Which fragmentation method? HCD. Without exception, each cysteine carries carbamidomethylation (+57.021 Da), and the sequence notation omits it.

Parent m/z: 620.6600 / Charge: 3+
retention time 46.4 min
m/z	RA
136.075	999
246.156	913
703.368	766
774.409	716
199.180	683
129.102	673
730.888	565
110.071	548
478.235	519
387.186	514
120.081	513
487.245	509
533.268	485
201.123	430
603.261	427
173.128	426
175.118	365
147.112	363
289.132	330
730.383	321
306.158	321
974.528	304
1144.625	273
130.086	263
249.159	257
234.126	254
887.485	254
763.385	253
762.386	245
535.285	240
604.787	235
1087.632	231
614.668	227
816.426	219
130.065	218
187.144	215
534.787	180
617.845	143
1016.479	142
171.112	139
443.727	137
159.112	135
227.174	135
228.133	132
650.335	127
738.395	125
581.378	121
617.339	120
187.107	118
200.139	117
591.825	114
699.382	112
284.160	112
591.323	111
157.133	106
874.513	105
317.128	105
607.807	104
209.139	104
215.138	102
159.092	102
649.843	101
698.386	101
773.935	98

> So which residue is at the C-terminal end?
Arginine (R).

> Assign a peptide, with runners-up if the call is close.
HVDNHIGISIAGLTADAR (near certain, 99%)

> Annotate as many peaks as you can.
175.118 (y(1)), 246.156 (y(2)), 533.268 (y(5)), 703.368 (y(7)), 774.409 (y(8)), 887.485 (y(9)), 974.528 (y(10)), 1144.625 (y(12)), 603.261 (b(5)), 387.186 (b(7)++), 443.727 (b(8)++), 487.245 (b(9)++), 607.807 (b(12)++), 478.235 (b(9)-H2O++), 534.787 (b(10)-H2O++), 209.139 (a(2)), 614.668 (precursor-H2O+++), 171.112 (internal IG), 173.128 (internal IS-CO), 187.144 (internal LT-CO), 201.123 (internal IS), 215.138 (internal LT), 110.071 (Imm-H), 535.285 (b(10)-H2O++ M+1)